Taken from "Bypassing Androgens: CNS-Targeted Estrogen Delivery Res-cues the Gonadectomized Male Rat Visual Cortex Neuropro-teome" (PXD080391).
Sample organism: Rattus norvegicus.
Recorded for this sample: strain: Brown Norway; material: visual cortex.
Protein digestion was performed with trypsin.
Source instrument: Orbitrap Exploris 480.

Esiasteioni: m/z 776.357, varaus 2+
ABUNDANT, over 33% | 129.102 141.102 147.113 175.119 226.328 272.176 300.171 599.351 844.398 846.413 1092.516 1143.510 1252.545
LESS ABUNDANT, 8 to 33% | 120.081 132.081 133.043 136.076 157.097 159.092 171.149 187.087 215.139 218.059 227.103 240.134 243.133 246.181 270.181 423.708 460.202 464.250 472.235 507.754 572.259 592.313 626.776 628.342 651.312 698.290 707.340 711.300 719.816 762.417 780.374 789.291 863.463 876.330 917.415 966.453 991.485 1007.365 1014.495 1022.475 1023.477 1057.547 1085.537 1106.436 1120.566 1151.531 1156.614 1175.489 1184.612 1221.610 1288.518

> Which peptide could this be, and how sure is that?
LWC(+57.02)TFHDQSMVK (confidence 0.99)

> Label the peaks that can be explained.
120.081 (F immonium), 129.102 (y1-H2O), 133.043 (C(cam) immonium), 147.113 (y1), 159.092 (W immonium), 246.181 (y2), 272.176 (a2), 300.171 (b2), 460.202 (b3), 464.250 (y4), 592.313 (y5), 626.776 (y10²⁺), 707.340 (y6), 711.300 (y11-NH3²⁺), 719.816 (y11²⁺), 844.398 (y7), 1092.516 (y9), 1175.489 (b9), 1252.545 (y10), 1288.518 (b10-H2O)
Looks chimeric with: RPVSGEYGPAAVPEC(+57.02)EPGLGER/3 at m/z 776.38, with 175.119 (y1), 628.342 (y6), 846.413 (b8), 917.415 (y8), 1014.495 (b10), 1085.537 (b11), 1143.510 (y10), 1184.612 (b12)